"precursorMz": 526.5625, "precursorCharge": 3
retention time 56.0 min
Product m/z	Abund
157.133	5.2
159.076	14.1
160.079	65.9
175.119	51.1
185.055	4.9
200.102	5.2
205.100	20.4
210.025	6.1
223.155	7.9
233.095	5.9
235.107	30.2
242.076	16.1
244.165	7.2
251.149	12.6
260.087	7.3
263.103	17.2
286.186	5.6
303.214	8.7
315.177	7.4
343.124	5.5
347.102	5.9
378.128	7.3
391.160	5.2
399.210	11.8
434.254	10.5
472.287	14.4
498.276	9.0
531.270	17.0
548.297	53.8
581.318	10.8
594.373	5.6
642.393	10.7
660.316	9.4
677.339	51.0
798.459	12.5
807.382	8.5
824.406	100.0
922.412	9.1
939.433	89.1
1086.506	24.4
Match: MTGSDFDFENMKR [0.99]
Calculated mass: 1576.6650 Da
Backbone bonds with an ion: 9 of 12
Measured neutral mass: 1576.666 Da
Residues the ladder does not order: M1-T2, G3-D5
Matched peaks:
internal TG	159.076
y1	175.119
a2	205.100
b2	233.095
internal DF-CO	235.107
internal GSD-H2O	242.076
internal GSD	260.087
internal DF	263.103
y2-NH3	286.186
y2	303.214
internal DFD	378.128
internal FEN	391.160
y3	434.254
y4-NH3	531.270
y4	548.297
y5-NH3	660.316
y5	677.339
y6-NH3	807.382
y6	824.406
y7-NH3	922.412
y7	939.433
y8	1086.506

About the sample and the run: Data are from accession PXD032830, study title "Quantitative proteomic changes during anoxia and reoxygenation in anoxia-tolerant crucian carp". Sample details: organism: Carassius carassius. The peptides come from proteins digested with trypsin. Instrument of acquisition: Q Exactive.